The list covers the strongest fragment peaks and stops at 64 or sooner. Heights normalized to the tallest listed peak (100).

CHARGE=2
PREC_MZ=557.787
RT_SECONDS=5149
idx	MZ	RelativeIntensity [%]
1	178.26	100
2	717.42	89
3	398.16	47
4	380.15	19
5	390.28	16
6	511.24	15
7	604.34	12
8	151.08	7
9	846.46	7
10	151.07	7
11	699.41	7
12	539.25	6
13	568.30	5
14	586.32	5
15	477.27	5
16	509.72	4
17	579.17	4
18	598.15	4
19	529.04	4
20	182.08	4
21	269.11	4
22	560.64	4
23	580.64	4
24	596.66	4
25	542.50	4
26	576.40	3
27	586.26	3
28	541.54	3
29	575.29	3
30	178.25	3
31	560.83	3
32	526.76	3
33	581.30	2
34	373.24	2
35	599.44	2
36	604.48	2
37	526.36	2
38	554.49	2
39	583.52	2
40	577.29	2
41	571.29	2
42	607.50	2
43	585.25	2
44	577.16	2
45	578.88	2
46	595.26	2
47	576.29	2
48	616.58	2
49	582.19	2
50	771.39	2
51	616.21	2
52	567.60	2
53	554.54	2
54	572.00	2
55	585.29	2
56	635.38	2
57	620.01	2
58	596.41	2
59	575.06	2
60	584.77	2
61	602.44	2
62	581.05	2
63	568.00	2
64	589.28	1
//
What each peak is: 182.08 [y1] | 269.11 [y2] | 380.15 [y3-H2O] | 398.16 [y3] | 511.24 [y4] | 586.32 [b5-H2O] | 604.34 [b5] | 699.41 [b6-H2O] | 717.42 [b6] | 771.39 [y6] | 846.46 [b7]
Potential peptides:
  ETIFLLESY | high
Calculated monoisotopic mass: 1113.5594 Da | Intensity explained: 45% | Source protein: DNA-directed RNA polymerase III subunit RPC3 (POLR3C, Q9BUI4) | Location: 518-526 | Taxon: Homo sapiens | Observed mass: 1113.559 Da

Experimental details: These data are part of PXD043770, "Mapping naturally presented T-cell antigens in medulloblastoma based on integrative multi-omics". The sample was sourced from Homo sapiens. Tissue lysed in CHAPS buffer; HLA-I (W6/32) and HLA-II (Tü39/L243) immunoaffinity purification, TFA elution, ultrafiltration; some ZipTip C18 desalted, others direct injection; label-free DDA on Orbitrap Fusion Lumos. Experimental condition: material: brain tumor tissue; clinical group: medulloblastoma; extract: HLA class I immunoprecipitation (W6/32). Protease treatment was omitted before the peptides were measured. How were the spectra acquired? On Orbitrap Fusion Lumos, using CID.